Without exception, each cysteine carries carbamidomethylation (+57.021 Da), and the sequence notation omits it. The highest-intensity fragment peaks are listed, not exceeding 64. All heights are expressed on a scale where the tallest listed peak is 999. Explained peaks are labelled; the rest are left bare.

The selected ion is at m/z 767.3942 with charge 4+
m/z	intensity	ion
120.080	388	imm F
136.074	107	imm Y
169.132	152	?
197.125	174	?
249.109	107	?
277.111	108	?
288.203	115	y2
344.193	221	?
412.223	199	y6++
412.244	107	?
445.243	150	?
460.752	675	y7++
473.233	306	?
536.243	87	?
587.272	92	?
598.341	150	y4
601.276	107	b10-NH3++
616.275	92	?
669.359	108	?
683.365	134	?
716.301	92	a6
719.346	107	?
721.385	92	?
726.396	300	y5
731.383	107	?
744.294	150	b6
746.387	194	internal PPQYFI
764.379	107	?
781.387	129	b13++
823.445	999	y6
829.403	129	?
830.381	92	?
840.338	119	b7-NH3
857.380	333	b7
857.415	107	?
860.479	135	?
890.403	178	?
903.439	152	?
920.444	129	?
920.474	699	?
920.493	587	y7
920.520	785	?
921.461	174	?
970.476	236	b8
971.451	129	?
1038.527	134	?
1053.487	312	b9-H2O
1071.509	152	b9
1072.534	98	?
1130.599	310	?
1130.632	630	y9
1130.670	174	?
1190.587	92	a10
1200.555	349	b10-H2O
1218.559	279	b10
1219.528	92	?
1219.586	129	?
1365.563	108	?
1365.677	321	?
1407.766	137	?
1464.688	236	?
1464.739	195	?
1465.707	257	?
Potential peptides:
* YAQDEHLITFFVPVFEPLPPQYFIR - 99%
Mods: none
Elemental formula: C151H212N32O37
Calculated mass: 3065.5691 Da
Bonds covered: 12 of 24
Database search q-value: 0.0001
Protein: U5 small nuclear ribonucleoprotein 200 kDa helicase (SNRNP200, O75643)
Protein positions: 1245-1269
Stretches of unproven order: Y1-H6, F11-P13, V14-E16, P17-L18, Y22-F23, I24-R25

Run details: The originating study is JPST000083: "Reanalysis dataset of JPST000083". Source organism: Homo sapiens. Conditions of this sample: strain: 414C2 induced pluripotent stem cell line; material: cells. Digest: trypsin. The peptides were measured on TripleTOF 5600.